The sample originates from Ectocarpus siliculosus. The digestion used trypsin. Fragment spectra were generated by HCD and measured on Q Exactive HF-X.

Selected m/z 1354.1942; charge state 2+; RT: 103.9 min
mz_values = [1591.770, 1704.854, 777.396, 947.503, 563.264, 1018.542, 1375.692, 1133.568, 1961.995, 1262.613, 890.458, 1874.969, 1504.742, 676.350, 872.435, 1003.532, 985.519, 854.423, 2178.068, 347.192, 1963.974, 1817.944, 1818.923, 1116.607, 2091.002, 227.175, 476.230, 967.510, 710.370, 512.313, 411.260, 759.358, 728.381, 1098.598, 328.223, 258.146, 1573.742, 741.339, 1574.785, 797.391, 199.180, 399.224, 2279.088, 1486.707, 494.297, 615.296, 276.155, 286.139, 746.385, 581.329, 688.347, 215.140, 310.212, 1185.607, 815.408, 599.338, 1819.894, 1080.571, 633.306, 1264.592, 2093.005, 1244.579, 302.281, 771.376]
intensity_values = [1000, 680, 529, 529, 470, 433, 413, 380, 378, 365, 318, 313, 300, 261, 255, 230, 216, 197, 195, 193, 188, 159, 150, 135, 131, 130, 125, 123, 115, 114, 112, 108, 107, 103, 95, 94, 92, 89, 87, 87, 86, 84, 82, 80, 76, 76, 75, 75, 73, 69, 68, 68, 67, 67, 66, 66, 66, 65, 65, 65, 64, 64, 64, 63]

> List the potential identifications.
{"ILTTTSESGLLSELEDAGLTLSEAEK": 0.99}

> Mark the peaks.
199.180 a2
215.140 int. LT
227.175 b2
258.146 y2-H2O
276.155 y2
310.212 b3-H2O
328.223 b3
347.192 y3
411.260 b4-H2O
476.230 y4
512.313 b5-H2O
563.264 y5
599.338 b6-H2O
676.350 y6
688.347 y13^2+
728.381 b7-H2O
746.385 b7
777.396 y7
815.408 b8-H2O
872.435 b9-H2O
890.458 b9
947.503 y9
985.519 b10-H2O
1003.532 b10
1018.542 y10
1098.598 b11-H2O
1116.607 b11
1133.568 y11
1244.579 y12-H2O
1262.613 y12
1375.692 y13
1486.707 y14-H2O
1504.742 y14
1573.742 y15-H2O
1591.770 y15
1704.854 y16
1817.944 y17
1874.969 y18
1961.995 y19
2091.002 y20
2178.068 y21
2279.088 y22

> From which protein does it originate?
Uncharacterized protein (Esi_0012_0107, D8LDI8), residues 101 to 126.